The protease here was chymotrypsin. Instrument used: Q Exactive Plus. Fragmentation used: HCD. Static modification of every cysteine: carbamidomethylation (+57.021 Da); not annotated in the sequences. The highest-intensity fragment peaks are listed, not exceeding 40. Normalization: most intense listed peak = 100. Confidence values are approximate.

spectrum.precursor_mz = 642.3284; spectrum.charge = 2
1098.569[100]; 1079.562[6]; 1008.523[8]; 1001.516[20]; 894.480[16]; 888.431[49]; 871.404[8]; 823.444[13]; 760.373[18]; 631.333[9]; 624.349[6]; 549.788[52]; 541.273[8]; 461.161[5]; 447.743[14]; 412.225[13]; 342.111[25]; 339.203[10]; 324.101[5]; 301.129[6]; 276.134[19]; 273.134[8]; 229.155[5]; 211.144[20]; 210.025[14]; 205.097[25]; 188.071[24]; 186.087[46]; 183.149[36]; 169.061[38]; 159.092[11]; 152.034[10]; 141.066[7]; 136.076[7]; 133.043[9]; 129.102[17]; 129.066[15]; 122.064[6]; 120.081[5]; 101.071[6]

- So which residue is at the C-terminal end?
  That is tryptophan (W).

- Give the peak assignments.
  205.097: y1 +W, 276.134: y2 +A, 631.333: y5 +RAQ, 760.373: y6 +E, 888.431: y7 +Q, 1001.516: y8 +L, 1098.569: y9 +P, 549.788: y9++, 186.087: b2 +GQ, 1008.523: b9, 1079.562: b10 +A, 871.404: y7-NH3, 541.273: y9-NH3++, 169.061: b2-NH3, 183.149: internal PL-CO, 211.144: internal PL, 339.203: internal QPL, 624.349: internal PLQER, 101.071: Q immonium, 159.092: W immonium

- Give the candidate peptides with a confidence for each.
  - GQPLQERAQAW [very strong]